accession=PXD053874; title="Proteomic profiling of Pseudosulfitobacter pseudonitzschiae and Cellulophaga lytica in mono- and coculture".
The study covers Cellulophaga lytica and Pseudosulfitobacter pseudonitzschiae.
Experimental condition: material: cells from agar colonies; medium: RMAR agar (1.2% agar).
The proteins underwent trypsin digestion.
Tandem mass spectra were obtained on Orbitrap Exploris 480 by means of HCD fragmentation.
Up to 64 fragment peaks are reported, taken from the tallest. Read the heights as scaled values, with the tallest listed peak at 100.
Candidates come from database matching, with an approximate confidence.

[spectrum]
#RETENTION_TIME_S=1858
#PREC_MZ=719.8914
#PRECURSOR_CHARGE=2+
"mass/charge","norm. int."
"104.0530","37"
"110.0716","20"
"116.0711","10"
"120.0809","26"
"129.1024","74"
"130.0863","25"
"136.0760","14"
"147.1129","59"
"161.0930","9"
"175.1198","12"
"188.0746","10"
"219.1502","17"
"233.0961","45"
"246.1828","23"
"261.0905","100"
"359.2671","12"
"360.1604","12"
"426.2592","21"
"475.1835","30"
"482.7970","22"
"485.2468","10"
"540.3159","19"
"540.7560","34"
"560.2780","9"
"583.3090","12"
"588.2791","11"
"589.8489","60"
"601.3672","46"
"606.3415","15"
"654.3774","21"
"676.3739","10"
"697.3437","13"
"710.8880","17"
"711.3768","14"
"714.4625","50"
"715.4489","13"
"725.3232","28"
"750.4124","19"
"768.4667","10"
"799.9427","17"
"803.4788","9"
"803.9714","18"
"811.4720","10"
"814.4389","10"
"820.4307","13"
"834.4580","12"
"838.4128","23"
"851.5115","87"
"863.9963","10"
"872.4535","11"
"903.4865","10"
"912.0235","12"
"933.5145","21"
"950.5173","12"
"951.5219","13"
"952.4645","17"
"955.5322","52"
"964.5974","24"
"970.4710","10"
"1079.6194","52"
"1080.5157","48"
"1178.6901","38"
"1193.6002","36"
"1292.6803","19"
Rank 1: MEVDLHINQLVK
Confidence in the match: 99%
Formula: C63H107N17O19S
Bond coverage: 11 of 11
Protein: Smr domain-containing protein (Celly_0026, F0RFB9)
Position in protein: 90-101
Organism: Cellulophaga lytica
Neutral mass: 1437.768 Da
Fragment assignments:
104.05  imm. M
110.07  imm. H
129.10  y1-H2O
130.09  y1-NH3
147.11  y1
233.10  a2
246.18  y2
261.09  b2
359.27  y3
360.16  b3
426.26  y7++
475.18  b4
482.80  y8++
540.32  y9++
540.76  b9++
560.28  a5
588.28  b5
589.85  y10++
601.37  y5
654.38  y11++
710.89  precursor-H2O++
711.38  precursor-NH3++
714.46  y6
725.32  b6
838.41  b7
851.51  y7
952.46  b8
964.60  y8
1079.62  y9
1080.52  b9
1178.69  y10
1193.60  b10
1292.68  b11